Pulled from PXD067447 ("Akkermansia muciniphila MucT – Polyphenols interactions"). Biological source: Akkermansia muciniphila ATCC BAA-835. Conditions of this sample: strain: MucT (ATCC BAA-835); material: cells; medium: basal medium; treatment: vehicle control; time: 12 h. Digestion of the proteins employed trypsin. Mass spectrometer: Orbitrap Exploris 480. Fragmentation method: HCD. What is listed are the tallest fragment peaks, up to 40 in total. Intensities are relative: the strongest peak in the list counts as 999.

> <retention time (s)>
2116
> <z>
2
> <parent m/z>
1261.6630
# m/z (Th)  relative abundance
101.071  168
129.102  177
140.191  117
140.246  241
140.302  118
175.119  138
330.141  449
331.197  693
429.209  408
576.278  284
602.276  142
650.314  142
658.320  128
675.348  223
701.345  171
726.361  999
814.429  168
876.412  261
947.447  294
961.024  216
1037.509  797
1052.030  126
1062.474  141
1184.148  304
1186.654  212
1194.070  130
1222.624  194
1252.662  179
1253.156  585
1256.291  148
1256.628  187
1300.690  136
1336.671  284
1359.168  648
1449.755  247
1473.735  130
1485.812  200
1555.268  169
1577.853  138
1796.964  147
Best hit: SGLTAGDVLMKLNGKPVDGMYSIR
How sure: fairly confident
Mods: none | Elemental formula: C109H184N30O34S2 | Calculated mass: 2521.3033 Da | Mass error: +3.2 ppm | Matched intensity: 47% | Organism: Akkermansia muciniphila | Precursor neutral mass: 2521.311 Da | Residues the ladder does not order: S1-D7, G14-K15, P16-D18, G19-I23
Fragment assignments: [(175.12, "y1"), (726.36, "y6"), (1037.51, "y9"), (1222.62, "y11"), (1336.67, "y12"), (1449.76, "y13"), (1577.85, "y14"), (961.02, "y17^2"), (602.28, "b7"), (701.35, "b8"), (814.43, "b9"), (1186.65, "b12"), (1300.69, "b13"), (1485.81, "b15"), (1796.96, "b18"), (1252.66, "prec-18^2"), (1253.16, "prec-17^2")]
Probably mixed in: SNQVFVYTKPGMDITPTVMKELNKDAPEGFDPSK [z=3] - b3 330.14, y3 331.20, b4 429.21, b5 576.28, y6 650.31, b6 675.35, y8 876.41, y9 947.45, y10 1062.47